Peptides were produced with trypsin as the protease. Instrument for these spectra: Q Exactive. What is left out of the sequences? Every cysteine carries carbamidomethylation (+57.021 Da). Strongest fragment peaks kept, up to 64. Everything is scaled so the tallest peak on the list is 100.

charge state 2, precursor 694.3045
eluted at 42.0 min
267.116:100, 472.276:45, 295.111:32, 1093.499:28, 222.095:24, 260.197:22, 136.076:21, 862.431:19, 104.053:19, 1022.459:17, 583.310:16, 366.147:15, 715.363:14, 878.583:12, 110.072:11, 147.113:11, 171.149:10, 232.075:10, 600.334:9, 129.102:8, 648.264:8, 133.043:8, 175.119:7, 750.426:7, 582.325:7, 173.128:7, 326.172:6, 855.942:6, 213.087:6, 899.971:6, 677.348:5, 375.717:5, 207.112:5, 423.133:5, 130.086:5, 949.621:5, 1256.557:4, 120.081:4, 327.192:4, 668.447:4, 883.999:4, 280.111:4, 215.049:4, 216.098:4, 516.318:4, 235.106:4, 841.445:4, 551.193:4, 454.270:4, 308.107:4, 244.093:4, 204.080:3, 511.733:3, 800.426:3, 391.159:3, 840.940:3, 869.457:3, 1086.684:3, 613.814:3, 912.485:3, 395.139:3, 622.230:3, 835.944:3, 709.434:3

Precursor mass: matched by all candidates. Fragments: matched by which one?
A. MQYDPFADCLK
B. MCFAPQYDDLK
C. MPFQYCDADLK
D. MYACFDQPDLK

It is D, MYACFDQPDLK.

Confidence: 0.95
Annotation:
y1	147.113
y2	260.197
y4	472.276
y5	600.334
y6	715.363
y7	862.431
y8	1022.459
y8²⁺	511.733
y9	1093.499
y10	1256.557
b2	295.111
b3	366.147
y1-H2O	129.102
y1-NH3	130.086
y4-H2O	454.270
y5-H2O	582.325
y5-NH3	583.310
a2	267.116
int(AC-CO)	204.080
int(YA-CO)	207.112
int(PD)	213.087
int(DQ-CO)	216.098
int(AC)	232.075
int(YA)	235.106
int(DQ)	244.093
int(CF-CO)	280.111
int(CF)	308.107
int(PDL)	326.172
int(FDQ)	391.159
int(YAC)	395.139
int(CFD)	423.133
int(CFDQ)	551.193
Imm-M	104.053
Imm-F	120.081
Imm-C(cam)	133.043
Imm-Y	136.076